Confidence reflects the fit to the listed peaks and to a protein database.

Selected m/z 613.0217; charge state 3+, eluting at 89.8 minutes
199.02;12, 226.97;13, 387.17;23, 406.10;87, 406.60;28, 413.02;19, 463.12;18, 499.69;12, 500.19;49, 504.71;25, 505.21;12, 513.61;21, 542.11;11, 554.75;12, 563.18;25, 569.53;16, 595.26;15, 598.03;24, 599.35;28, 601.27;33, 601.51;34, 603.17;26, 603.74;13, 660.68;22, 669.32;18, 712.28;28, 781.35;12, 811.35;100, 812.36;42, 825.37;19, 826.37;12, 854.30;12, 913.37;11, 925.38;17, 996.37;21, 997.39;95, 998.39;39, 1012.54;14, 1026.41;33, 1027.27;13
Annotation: y3 +VLR = 387.17, y4 +L = 500.19, y5 +V = 599.35, y7 +PD = 811.35, y7 2+ = 406.10, y8 +N = 925.38, y9 +S = 1012.54, y10 2+ +L = 563.18, b6 = 542.11, b8 +GI = 712.28, b9 +L = 825.37, b9 2+ = 413.02, b11 +SN = 1026.41, b11 2+ = 513.61, b14 2+ +PDV = 669.32, b2-NH3 = 226.97, b11-H2O 2+ = 504.71, y7 13C = 812.36, b9 13C = 826.37, b11 13C = 1027.27
Peptide call: DKGAGLGILSNPDVLVLR (confidence 90%)
Mass error: -2.0 ppm | Intensity explained: 56% | Cleavages seen: 8 of 17 | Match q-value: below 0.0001 | Order not fixed by the main ion series: D1-L6, G7-I8, P12-D13, V16-R18

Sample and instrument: Taxonomy: Rhizobium cf. leguminosarum. Sample conditions: material: whole cell lysate; treatment: sulfoquinovose. The digestion used trypsin. The mass spectrometer used was LTQ Orbitrap Elite, with CID as the fragmentation method. MS2 resolution: low (0.5 m/z tolerance).